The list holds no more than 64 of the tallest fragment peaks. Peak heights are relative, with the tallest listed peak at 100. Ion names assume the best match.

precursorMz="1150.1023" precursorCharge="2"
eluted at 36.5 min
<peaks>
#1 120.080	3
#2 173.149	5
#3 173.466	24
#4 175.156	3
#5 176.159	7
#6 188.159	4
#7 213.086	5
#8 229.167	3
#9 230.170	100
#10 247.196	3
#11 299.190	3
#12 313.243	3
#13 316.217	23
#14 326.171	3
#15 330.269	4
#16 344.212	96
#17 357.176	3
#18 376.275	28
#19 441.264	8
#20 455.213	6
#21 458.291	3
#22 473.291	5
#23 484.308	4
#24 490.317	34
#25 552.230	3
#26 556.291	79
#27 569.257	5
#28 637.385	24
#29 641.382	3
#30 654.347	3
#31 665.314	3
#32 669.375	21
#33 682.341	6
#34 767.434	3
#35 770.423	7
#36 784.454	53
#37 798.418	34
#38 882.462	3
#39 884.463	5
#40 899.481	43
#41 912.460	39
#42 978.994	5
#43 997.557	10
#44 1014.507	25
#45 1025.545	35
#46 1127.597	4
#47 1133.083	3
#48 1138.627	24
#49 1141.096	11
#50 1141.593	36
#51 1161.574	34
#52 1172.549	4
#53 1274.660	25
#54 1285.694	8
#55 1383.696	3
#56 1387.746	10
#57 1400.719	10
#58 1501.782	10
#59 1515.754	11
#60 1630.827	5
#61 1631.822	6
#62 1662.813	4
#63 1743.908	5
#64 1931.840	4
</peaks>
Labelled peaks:
m/z 376.275: y(1)
m/z 490.317: y(2)
m/z 637.385: y(3)
m/z 784.454: y(4)
m/z 899.481: y(5)
m/z 1014.507: y(6)
m/z 1161.574: y(7)
m/z 1274.660: y(8)
m/z 1387.746: y(9)
m/z 1501.782: y(10)
m/z 1630.827: y(11)
m/z 1743.908: y(12)
m/z 344.212: b(1)
m/z 441.264: b(2)
m/z 556.291: b(3)
m/z 669.375: b(4)
m/z 798.418: b(5)
m/z 912.460: b(6)
m/z 1025.545: b(7)
m/z 1138.627: b(8)
m/z 1285.694: b(9)
m/z 1400.719: b(10)
m/z 1515.754: b(11)
m/z 1662.813: b(12)
m/z 473.291: y(2)-NH3
m/z 767.434: y(4)-NH3
m/z 1383.696: b(10)-NH3
m/z 316.217: a(1)
m/z 641.382: a(4)
m/z 770.423: a(5)
m/z 884.463: a(6)
m/z 1141.096: prec-H2O²⁺
m/z 1141.593: prec-NH3²⁺
m/z 213.086: internal-PD
m/z 326.171: internal-PDL
m/z 357.176: internal-LEN
m/z 455.213: internal-PDLE
m/z 569.257: internal-PDLEN
m/z 682.341: internal-PDLENL
m/z 120.080: immonium F
m/z 230.170: whole tag
m/z 1631.822: y(11) M+1
First choice: [TMT6plex]-NPDLENLLFDDFFNK[TMT6plex] (confidence 0.99)
Mods: a TMT 6/10/11-plex tag on the N-terminus and a TMT 6/10/11-plex tag on K15
Calculated monoisotopic mass: 2298.1938 Da
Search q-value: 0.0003
Organism: Chaetomium thermophilum
Observed mass: 2298.190 Da

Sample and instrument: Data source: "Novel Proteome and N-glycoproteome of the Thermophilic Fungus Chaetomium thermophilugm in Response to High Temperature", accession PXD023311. Sample: Thermochaetoides thermophila. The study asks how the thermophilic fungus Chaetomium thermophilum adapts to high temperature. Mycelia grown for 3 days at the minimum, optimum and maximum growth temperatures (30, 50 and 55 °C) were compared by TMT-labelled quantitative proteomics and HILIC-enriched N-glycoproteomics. Experimental condition: strain: CGMCC 3.17990; material: mycelium; medium: CCM medium; time: 3 days growth; temperature: 30, 50 and 55 °C mixed in one TMT set; fraction: 1. Peptides were produced with trypsin as the protease. The instrument in this experiment was Q Exactive Plus; ions were fragmented by HCD.